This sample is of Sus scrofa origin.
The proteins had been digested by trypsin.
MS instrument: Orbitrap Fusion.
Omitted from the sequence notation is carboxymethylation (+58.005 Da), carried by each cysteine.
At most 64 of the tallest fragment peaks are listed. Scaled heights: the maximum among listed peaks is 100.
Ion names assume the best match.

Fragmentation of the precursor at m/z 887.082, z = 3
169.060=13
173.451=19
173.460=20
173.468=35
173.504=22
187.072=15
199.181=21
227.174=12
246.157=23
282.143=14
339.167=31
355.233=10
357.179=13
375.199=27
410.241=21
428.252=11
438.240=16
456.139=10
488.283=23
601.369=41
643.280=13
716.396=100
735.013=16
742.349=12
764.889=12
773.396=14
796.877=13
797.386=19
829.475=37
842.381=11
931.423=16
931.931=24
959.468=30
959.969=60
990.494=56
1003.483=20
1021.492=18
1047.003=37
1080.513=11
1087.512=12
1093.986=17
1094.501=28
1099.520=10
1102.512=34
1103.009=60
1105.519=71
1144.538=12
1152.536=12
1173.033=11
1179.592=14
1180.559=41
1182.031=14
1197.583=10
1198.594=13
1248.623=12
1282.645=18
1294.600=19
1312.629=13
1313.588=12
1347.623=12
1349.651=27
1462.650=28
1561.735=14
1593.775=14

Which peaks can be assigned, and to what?
- y2 +AR, 246.157
- y3 +E, 375.199
- y4 +I, 488.283
- y5 +L, 601.369
- y6 +D, 716.396
- y7 +I, 829.475
- y8 +C, 990.494
- y9 +D, 1105.519
- y11 +NQ, 1347.623
- y12 +D, 1462.650
- y13 +V, 1561.735
- y15(2+) +HY, 931.423
- y18(2+) +NEV, 1102.512
- y20(2+) +GV, 1180.559
- b2 +EG, 187.072
- b4 +LG, 357.179
- b11, 1197.583
- b12 +D, 1312.629
- y9-H2O, 1087.512
- y18-NH3(2+), 1093.986
- b2-H2O, 169.060
- b3-H2O, 282.143
- b4-H2O, 339.167
- b5-H2O, 438.240
- b10-H2O, 1080.513
- b11-H2O, 1179.592
- b12-H2O, 1294.600
- int. LI-CO, 199.181
- int. LI, 227.174
- y15(2+)+i, 931.931
- y18(2+)+i, 1103.009
- b11+i, 1198.594

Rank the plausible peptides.
EGLGVNEVHYVDNQDCIDLIEAR
Probability correct: 0.99
Lower-ranked matches: nothing close

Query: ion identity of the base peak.
The identity of the m/z 716.396 peak is y6: the last 6 residues (DLIEAR), charge 1+.

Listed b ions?
b2, b4, b11 and b12.

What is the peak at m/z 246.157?
That's y2 at m/z 246.157, in other words the last 2 residues (AR), charge 1+.